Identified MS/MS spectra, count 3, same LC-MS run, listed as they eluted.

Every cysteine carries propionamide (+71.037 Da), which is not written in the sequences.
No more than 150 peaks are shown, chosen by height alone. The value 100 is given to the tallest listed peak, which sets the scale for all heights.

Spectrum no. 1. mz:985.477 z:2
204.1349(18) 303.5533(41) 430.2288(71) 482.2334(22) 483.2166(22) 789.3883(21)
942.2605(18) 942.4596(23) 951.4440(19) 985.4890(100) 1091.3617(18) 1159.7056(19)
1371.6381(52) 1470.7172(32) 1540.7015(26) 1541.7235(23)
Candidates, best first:
* GVNTGAVGSYIYDKDPEGK - 0.90
Modifications: none | Bond coverage: 6 of 18 | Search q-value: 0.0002 | Source protein: Cysteine-rich protein 2 (CRIP2, Q0VFX8) | Residues: 187-205 | Neutral mass: 1968.939 Da
Fragment ions: 204.1349: y2; 430.2288: y4; 951.4440: y8; 1371.6381: y12; 1470.7172: y13; 1541.7235: y14; 1540.7015: b15; 482.2334: b6-H2O; 483.2166: b6-NH3

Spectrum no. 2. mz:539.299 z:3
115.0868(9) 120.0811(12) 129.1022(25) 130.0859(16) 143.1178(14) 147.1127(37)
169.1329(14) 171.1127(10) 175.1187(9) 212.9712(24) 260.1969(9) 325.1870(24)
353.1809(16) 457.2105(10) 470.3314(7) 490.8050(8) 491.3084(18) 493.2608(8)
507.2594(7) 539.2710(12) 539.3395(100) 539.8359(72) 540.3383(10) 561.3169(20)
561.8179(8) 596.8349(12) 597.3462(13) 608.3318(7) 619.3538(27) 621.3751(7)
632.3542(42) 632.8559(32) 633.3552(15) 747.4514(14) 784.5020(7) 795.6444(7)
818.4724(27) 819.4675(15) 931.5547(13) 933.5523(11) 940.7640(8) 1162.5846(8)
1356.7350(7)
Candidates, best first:
* [-17.0265]-QAAVAASTSVKPIFSR - 0.90
Modifications: cyclisation to pyroglutamate on the N-terminus | Bond coverage: 7 of 15 | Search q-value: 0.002 | Source protein: NADH dehydrogenase [ubiquinone] 1 alpha subcomplex subunit 6 (NDUFA6, Q02366) | Residues: 8-23 | Neutral mass: 1614.875 Da
Fragment ions: 175.1187: y1; 619.3538: y5; 747.4514: y6; 933.5523: y8; 561.3169: y10++; 596.8349: y11++; 632.3542: y12++; 353.1809: b4; 325.1870: a4; 120.0811: F immonium; 561.8179: y10++ M+1; 632.8559: y12++ M+1; 633.3552: y12++ M+2

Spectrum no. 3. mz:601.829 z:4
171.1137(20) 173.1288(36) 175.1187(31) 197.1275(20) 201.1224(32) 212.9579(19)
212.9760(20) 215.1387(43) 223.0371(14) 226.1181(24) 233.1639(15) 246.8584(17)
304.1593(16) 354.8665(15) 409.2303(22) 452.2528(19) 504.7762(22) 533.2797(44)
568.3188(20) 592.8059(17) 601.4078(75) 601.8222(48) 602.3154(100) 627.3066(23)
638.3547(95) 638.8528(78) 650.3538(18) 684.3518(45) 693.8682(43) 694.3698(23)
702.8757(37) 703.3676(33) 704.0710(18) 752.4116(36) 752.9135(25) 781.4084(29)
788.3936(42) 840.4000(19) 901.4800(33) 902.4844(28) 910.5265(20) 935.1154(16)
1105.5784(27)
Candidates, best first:
* KM[+15.9949]GLVDQLVEPLGPGVKPPEER - 0.90
Modifications: oxidation on M2 | Bond coverage: 8 of 21 | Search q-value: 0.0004 | Neutral mass: 2403.287 Da
Fragment ions: 175.1187: y1; 304.1593: y2; 627.3066: y5; 504.7762: y9++; 638.3547: y12++; 702.8757: y13++; 752.4116: y14++; 788.3936: b7; 901.4800: b8; 693.8682: y13-H2O++; 601.8222: precursor++++; 171.1137: internal GL; 638.8528: y12++ M+1; 694.3698: y13-H2O++ M+1; 752.9135: y14++ M+1; 902.4844: b8 M+1

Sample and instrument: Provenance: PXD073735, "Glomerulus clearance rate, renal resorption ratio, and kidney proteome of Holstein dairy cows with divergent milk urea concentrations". The material is from Bos taurus. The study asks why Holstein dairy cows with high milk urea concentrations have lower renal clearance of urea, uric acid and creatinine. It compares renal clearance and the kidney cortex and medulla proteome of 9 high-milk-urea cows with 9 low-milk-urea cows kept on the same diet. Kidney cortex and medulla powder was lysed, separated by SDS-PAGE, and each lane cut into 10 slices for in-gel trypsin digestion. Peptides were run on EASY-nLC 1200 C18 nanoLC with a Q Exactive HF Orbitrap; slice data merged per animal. Recorded for this sample: strain: German Holstein; material: kidney cortex and medulla; medium: total mixed ration, 15% crude protein. Proteins were cut into peptides with trypsin. The mass spectrometer used for acquisition was Q Exactive HF.